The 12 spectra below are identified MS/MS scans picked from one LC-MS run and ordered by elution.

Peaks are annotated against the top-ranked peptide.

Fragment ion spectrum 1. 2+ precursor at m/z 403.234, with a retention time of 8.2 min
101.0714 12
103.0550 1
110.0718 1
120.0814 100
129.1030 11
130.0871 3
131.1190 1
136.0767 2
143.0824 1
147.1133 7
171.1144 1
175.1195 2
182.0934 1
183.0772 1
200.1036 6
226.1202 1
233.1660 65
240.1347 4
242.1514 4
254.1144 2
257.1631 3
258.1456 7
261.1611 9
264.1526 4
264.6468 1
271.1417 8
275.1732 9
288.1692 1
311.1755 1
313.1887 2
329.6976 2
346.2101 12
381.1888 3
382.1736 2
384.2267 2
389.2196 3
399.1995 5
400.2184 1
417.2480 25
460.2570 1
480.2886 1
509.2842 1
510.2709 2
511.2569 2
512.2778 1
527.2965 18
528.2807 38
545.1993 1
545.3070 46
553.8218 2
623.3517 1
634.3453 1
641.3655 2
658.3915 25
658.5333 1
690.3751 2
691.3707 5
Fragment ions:
- F immonium, 120.0814
- a2, 233.1660
- y5, 545.3070
- y5-NH3, 528.2807
- y6, 658.3915
- y4, 417.2480
- Q immonium, 101.0714
- y3, 346.2101
- y1-H2O, 129.1030
- y2, 275.1732
- b2, 261.1611
- internal QAA, 271.1417
- y1, 147.1133
- y2-NH3, 258.1456
- internal QA, 200.1036
- internal QAAQ, 399.1995
- internal LQ, 242.1514
- y2-H2O, 257.1631
- y1-NH3, 130.0871
- b3, 389.2196
- y6-NH3, 641.3655
- y6++, 329.6976
- internal LQA, 313.1887
- internal LQAA, 384.2267
- internal AA, 143.0824
- y4-NH3, 400.2184
- y5-NH3++, 264.6468
- b4, 460.2570
Best match: FLQAAQK
Estimated confidence: almost certain, 99%
Could also be: n/a
Matched intensity: 86%; Bonds covered: 6 of 6; Residues the ladder does not order: none

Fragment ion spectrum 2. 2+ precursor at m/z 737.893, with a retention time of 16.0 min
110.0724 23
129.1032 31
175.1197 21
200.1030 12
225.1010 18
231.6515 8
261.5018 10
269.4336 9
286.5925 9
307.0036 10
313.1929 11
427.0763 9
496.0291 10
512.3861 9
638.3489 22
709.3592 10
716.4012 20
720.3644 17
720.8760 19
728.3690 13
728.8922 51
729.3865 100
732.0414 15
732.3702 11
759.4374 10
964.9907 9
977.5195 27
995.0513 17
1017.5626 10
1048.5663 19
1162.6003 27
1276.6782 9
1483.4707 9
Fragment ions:
- parent-NH3++, 729.3865
- parent-H2O++, 728.8922
- y10, 1162.6003
- y8, 977.5195
- y11++, 638.3489
- y1, 175.1197
- y6, 716.4012
- y9, 1048.5663
- b2, 200.1030
- b3, 313.1929
Best match: QALNANFKNDALR
Estimated confidence: almost certain, 99%
Could also be: n/a
Matched intensity: 51%; Bonds covered: 6 of 12; Residues the ladder does not order: Q1-A2, N6-F7, K8-L12

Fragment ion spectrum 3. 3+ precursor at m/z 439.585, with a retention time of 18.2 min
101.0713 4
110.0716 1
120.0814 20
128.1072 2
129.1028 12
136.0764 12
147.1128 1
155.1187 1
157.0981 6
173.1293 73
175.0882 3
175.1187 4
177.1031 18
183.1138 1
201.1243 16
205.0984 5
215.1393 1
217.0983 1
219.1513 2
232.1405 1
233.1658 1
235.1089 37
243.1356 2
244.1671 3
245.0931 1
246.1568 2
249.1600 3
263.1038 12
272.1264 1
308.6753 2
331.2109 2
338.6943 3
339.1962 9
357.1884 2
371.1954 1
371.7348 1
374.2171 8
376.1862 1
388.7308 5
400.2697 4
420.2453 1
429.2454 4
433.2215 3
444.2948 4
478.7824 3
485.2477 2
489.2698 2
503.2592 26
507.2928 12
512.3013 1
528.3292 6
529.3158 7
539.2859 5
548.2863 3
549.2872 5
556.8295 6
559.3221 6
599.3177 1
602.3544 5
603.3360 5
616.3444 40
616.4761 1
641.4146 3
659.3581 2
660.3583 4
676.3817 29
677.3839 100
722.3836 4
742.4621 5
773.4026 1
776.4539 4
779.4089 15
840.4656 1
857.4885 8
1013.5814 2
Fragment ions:
- y5, 616.3444
- y9++, 507.2928
- b7, 857.4885
- y1, 175.1187
- b7++, 429.2454
- b8++, 478.7824
- y9, 1013.5814
- y5++, 308.6753
- y5-NH3, 599.3177
- y2, 232.1405
- b7-H2O++, 420.2453
- b7-NH3, 840.4656
Best match: RM(+15.99)GARIRVEGR
Estimated confidence: highly likely, 90%
Could also be: n/a
Matched intensity: 13%; Bonds covered: 6 of 10; Residues the ladder does not order: R1-M2, G3-I6

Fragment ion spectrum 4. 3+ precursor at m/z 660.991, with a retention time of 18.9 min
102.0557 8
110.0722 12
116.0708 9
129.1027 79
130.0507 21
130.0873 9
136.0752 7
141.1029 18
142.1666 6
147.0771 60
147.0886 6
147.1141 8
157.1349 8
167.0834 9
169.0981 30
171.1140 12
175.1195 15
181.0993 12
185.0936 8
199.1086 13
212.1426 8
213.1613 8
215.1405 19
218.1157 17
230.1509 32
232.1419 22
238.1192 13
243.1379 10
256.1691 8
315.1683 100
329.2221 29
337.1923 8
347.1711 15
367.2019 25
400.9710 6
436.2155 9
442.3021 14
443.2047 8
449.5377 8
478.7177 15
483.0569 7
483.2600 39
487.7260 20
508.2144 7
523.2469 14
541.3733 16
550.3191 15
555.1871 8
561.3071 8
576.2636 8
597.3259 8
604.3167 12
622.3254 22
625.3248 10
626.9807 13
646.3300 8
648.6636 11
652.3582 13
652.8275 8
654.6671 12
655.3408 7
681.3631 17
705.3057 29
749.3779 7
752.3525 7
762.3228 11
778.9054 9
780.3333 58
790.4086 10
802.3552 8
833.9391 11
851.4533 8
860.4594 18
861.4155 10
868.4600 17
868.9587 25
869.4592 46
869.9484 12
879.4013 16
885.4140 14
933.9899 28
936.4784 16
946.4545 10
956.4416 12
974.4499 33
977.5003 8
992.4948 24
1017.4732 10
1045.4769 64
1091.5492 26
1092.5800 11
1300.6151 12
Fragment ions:
- y3, 315.1683
- b10, 1045.4769
- y1, 147.0771
- y5, 483.2600
- b9, 974.4499
- b6, 705.3057
- internal APTP, 367.2019
- y1-NH3, 130.0507
- b9++, 487.7260
- y2, 218.1157
- y7, 681.3631
- y10, 936.4784
- b9-H2O++, 478.7177
- b10++, 523.2469
- b8-H2O, 885.4140
- b9-H2O, 956.4416
- b13, 1300.6151
- H immonium, 110.0722
- a9, 946.4545
- b7, 802.3552
- E immonium, 102.0557
- b8-H2O++, 443.2047
- internal PAPA, 337.1923
- b5, 576.2636
- Y immonium, 136.0752
Best match: YAHGFEPTAAPSAPTPAPAQ
Estimated confidence: almost certain, 99%
Could also be: n/a
Matched intensity: 37%; Bonds covered: 10 of 19; Residues the ladder does not order: Y1-F5, T8-A9, P11-A13, P14-T15, P16-A17

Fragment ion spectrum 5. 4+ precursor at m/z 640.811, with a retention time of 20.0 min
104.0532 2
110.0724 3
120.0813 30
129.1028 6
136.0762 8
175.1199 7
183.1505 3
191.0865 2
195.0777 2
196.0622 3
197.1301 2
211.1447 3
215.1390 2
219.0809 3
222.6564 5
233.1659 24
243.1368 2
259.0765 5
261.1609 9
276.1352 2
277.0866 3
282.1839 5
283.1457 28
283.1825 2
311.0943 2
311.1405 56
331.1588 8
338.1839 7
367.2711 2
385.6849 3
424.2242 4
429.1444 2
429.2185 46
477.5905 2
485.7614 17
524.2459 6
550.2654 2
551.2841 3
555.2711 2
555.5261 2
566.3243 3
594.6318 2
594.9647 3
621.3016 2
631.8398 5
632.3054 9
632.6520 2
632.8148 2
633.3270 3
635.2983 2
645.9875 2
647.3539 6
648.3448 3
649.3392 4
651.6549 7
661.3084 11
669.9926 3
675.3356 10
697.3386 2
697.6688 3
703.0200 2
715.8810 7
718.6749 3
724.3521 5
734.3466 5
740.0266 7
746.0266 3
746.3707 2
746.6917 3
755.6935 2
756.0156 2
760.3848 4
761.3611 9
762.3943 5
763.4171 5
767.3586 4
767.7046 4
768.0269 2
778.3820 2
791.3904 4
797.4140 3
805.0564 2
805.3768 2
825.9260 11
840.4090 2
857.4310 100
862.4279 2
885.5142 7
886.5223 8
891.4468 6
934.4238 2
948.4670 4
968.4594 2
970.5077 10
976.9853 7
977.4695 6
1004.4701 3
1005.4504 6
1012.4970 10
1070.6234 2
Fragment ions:
- F immonium, 120.0813
- a2, 233.1659
- y13++, 825.9260
- y17+++, 675.3356
- y17++, 1012.4970
- b2, 261.1609
- Y immonium, 136.0762
- y1, 175.1199
- y16+++, 651.6549
- y11++, 715.8810
- y16++, 976.9853
- y14++, 891.4468
- y10++, 647.3539
- y3++, 222.6564
- y18+++, 724.3521
- y15++, 948.4670
- y19+++, 767.3586
- H immonium, 110.0724
- y12++, 797.4140
- y14+++ M+1, 594.9647
- y11+++, 477.5905
- y14+++, 594.6318
- M immonium, 104.0532
- y15+++, 632.6520
- y20+++, 805.0564
- y16-NH3++, 968.4594
Best match: FLEM(+15.99)AGNMGYHYVNKTEDIRR
Estimated confidence: almost certain, 99%
Could also be: n/a
Matched intensity: 26%; Bonds covered: 13 of 20; Residues the ladder does not order: Y12-D18, I19-R20
Probably co-isolated: YFIPVHGEYR (2+), giving b2 311.1405, y2 338.1839, b3 424.2242, y4 524.2459, y5 661.3084, y7 857.4310

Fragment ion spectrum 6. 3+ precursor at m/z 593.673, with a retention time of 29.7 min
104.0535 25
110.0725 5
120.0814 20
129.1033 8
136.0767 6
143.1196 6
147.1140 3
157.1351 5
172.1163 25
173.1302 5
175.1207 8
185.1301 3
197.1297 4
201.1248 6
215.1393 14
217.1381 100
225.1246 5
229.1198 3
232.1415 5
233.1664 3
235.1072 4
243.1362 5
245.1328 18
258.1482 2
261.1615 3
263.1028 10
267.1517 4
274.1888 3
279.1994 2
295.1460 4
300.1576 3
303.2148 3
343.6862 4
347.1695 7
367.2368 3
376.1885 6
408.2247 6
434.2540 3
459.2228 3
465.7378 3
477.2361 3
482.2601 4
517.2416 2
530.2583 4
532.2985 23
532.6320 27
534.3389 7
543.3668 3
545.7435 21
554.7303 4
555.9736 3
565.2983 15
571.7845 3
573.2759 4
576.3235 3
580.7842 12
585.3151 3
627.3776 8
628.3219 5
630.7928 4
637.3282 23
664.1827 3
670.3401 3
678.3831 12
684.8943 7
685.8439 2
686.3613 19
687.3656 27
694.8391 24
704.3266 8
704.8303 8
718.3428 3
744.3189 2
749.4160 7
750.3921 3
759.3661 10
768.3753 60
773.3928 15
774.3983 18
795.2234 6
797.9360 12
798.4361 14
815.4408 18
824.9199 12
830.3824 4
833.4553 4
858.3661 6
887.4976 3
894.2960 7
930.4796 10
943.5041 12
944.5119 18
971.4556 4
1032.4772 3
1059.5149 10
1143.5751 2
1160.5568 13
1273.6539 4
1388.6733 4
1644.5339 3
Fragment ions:
- y13+++ M+1, 532.6320
- y13+++, 532.2985
- y13++ M+1, 798.4361
- y13++, 797.9360
- y10++, 627.3776
- y1, 175.1207
- y11++, 684.8943
- y9++, 534.3389
- y12++, 749.4160
- a2, 157.1351
- y14++, 833.4553
- b2, 185.1301
- y14+++, 555.9736
- y4++, 279.1994
Best match: IAPEDWPKVADLIRR
Estimated confidence: highly likely, 90%
Could also be: n/a
Matched intensity: 14%; Bonds covered: 8 of 14; Residues the ladder does not order: P7-D11, L12-R14
Probably co-isolated: MIFDLTEDHIMMRK (3+), giving y1 147.1140, b2 245.1328, y2 303.2148, y3 434.2540, y4 565.2983, y5 678.3831, y6 815.4408, y8 1059.5149, y9 1160.5568, y10 1273.6539, y11 1388.6733

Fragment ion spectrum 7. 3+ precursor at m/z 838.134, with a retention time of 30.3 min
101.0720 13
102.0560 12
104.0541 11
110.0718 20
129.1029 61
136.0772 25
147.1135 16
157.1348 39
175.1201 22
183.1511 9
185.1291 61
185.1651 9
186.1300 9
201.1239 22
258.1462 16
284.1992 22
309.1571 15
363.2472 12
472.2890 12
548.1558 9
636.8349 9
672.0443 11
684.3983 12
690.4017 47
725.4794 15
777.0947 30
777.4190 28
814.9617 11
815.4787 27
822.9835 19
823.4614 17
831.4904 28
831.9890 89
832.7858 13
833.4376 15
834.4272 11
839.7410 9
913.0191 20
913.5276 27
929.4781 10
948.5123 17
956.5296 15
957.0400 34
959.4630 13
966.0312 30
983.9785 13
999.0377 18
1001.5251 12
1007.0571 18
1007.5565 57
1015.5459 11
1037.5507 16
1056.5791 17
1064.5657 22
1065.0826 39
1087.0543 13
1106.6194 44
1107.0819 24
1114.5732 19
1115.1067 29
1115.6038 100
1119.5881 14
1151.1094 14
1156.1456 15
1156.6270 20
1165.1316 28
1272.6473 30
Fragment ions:
- b2, 185.1291
- a2, 157.1348
- y19++, 1115.1067
- y14++, 831.4904
- y15++ M+1, 913.5276
- Y immonium, 136.0772
- y1, 175.1201
- y18++, 1064.5657
- b3, 284.1992
- y15++, 913.0191
- y14-NH3++, 822.9835
- y17++, 1007.0571
- y6, 725.4794
- y16++, 956.5296
- y6++, 363.2472
- b2 M+1, 186.1300
Best match: ALVTDTSYPLFNRPPDALLRPR
Estimated confidence: highly likely, 90%
Could also be: n/a
Matched intensity: 25%; Bonds covered: 9 of 21; Residues the ladder does not order: A1-L2, P9-D16, A17-P21

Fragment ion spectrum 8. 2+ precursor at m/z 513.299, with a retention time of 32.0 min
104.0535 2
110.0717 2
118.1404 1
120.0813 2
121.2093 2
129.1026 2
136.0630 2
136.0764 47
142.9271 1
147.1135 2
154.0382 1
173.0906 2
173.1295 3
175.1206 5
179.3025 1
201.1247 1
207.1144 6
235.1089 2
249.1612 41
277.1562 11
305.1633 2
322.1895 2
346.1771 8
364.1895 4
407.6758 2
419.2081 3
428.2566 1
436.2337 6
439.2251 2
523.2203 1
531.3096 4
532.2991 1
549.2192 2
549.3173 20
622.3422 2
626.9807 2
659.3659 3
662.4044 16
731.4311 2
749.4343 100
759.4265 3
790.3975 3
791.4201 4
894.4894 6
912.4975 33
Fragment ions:
- y6, 749.4343
- Y immonium, 136.0764
- a2, 249.1612
- y7, 912.4975
- y4, 549.3173
- y5, 662.4044
- b2, 277.1562
- b3-H2O, 346.1771
- y3, 436.2337
- y7-H2O, 894.4894
- y1, 175.1206
- b3, 364.1895
- y4-H2O, 531.3096
- internal SI-CO, 173.1295
- y3-NH3, 419.2081
- y6-H2O, 731.4311
- y2-NH3, 305.1633
- F immonium, 120.0813
- y2, 322.1895
- internal SI, 201.1247
- internal SILN, 428.2566
Best match: IYSILNFR
Estimated confidence: almost certain, 99%
Could also be: n/a
Matched intensity: 86%; Bonds covered: 7 of 7; Residues the ladder does not order: none

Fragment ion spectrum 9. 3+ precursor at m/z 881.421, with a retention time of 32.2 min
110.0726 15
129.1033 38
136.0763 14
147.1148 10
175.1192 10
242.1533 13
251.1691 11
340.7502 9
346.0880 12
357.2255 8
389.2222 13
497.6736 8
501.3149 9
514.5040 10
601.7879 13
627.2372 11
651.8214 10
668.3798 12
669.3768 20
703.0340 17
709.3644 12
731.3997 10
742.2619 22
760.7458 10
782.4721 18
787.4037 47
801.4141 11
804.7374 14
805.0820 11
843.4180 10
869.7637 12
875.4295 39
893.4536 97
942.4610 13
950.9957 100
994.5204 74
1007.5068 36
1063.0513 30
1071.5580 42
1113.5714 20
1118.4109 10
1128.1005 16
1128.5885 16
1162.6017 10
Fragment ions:
- y16++, 950.9957
- y15-H2O++, 893.4536
- y17++, 994.5204
- parent-H2O+++, 875.4295
- y18++, 1063.0513
- b7, 742.2619
- y19++, 1113.5714
- H immonium, 110.0726
- y21+++, 804.7374
- b3, 346.0880
- y4++, 251.1691
- y1, 175.1192
Best match: DDDATHSPMFHQVEGLFVDRGIR
Estimated confidence: highly likely, 90%
Could also be: n/a
Matched intensity: 47%; Bonds covered: 8 of 22; Residues the ladder does not order: P8-D19, R20-I22

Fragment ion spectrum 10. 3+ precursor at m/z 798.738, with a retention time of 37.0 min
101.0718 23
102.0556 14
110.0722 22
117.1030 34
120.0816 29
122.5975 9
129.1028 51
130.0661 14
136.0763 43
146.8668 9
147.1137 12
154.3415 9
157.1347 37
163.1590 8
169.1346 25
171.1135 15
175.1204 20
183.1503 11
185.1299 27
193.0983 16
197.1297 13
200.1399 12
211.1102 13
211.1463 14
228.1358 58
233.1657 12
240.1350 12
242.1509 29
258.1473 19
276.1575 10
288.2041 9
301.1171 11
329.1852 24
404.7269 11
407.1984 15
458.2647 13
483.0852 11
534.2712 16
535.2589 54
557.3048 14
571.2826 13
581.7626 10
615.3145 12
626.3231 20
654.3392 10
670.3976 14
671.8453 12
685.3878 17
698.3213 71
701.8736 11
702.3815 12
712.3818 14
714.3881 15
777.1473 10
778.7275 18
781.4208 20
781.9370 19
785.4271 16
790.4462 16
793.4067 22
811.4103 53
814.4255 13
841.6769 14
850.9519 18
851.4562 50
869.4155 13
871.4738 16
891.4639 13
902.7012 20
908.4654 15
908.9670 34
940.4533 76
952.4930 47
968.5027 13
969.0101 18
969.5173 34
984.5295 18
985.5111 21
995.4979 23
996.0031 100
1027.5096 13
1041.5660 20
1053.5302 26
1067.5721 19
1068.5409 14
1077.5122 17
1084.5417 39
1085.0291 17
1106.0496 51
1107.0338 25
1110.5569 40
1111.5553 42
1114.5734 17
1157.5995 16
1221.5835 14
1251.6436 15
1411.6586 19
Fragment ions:
- y8, 940.4533
- y6, 698.3213
- b2, 228.1358
- y5, 535.2589
- y7, 811.4103
- y1-H2O, 129.1028
- Y immonium, 136.0763
- y10 M+1, 1111.5553
- y10, 1110.5569
- y9, 1053.5302
- b3, 329.1852
- Q immonium, 101.0718
- b18-H2O++, 985.5111
- y2-H2O, 258.1473
- b6, 685.3878
- b7, 871.4738
- y3, 407.1984
- y11-NH3, 1221.5835
- E immonium, 102.0556
- internal TVKE, 458.2647
- b2-NH3, 211.1102
- a2, 200.1399
- y1, 147.1137
- internal GDQ, 301.1171
- y2, 276.1575
Best match: VQTVKEWLGDQGLEIYGAMEK
Estimated confidence: highly likely, 90%
Could also be: n/a
Matched intensity: 35%; Bonds covered: 13 of 20; Residues the ladder does not order: V1-Q2, V4-E6, L8-Q11, G17-A18

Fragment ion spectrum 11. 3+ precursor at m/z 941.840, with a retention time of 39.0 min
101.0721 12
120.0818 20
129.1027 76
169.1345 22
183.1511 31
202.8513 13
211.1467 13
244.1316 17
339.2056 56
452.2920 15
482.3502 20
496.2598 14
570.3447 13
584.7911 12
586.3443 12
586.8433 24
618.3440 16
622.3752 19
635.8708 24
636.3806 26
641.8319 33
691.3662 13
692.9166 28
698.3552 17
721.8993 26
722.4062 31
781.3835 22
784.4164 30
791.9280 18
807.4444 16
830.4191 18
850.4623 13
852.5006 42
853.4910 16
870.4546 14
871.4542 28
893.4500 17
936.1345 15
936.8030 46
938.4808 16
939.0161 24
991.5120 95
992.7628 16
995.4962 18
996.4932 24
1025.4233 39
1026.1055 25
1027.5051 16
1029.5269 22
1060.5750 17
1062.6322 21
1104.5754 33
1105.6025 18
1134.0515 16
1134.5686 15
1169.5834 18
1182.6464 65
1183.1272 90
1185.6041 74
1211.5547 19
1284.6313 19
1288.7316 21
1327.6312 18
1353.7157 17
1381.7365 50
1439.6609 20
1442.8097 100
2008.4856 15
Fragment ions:
- y13, 1442.8097
- y9, 991.5120
- a2, 129.1027
- b12, 1185.6041
- internal PIQ, 339.2056
- b14, 1381.7365
- b13++, 641.8319
- y13++ M+1, 722.4062
- y13++, 721.8993
- y7, 781.3835
- F immonium, 120.0818
- b8, 830.4191
- b3, 244.1316
- y9++, 496.2598
- b14++, 691.3662
- b12-NH3++, 584.7911
- Q immonium, 101.0721
Best match: GVSMIADRLGANPVPIQLPIGVEDSFK
Estimated confidence: highly likely, 90%
Could also be: n/a
Matched intensity: 36%; Bonds covered: 7 of 26; Residues the ladder does not order: G1-S3, M4-R8, L9-N12, P15-L18, P19-I20, G21-K27

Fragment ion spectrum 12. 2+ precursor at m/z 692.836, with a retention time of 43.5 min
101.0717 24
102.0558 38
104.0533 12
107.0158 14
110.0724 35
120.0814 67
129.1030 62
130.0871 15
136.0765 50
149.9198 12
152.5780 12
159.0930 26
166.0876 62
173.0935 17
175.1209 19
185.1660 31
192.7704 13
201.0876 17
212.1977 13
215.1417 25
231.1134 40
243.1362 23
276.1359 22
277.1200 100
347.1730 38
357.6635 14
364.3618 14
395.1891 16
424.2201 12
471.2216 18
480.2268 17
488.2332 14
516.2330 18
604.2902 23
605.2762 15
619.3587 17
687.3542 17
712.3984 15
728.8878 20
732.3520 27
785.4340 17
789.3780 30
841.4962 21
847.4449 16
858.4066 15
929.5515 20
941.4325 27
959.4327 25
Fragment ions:
- y2-H2O, 277.1200
- F immonium, 120.0814
- y1, 166.0876
- b3, 347.1730
- E immonium, 102.0558
- b8, 789.3780
- b7, 732.3520
- W immonium, 159.0930
- a1, 101.0717
- b5, 604.2902
- b2, 276.1359
- b4-NH3, 516.2330
Best match: QFAWAGAGSTLEF
Estimated confidence: almost certain, 99%
Could also be: n/a
Matched intensity: 39%; Bonds covered: 6 of 12; Residues the ladder does not order: Q1-F2, W4-A5, G6-A7, S9-E12

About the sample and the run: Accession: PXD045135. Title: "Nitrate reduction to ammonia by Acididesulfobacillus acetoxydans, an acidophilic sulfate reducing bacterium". The sample derives from Acididesulfobacillus acetoxydans. The sample: strain: DSM 29876; material: cells; medium: anoxic basal medium with glycerol and yeast extract; time: mid-exponential phase; treatment: nitrate as electron acceptor (20 mM nitrate). Proteolysis was carried out with trypsin. For these measurements the instrument was Orbitrap Exploris 480 and fragmentation was done by HCD.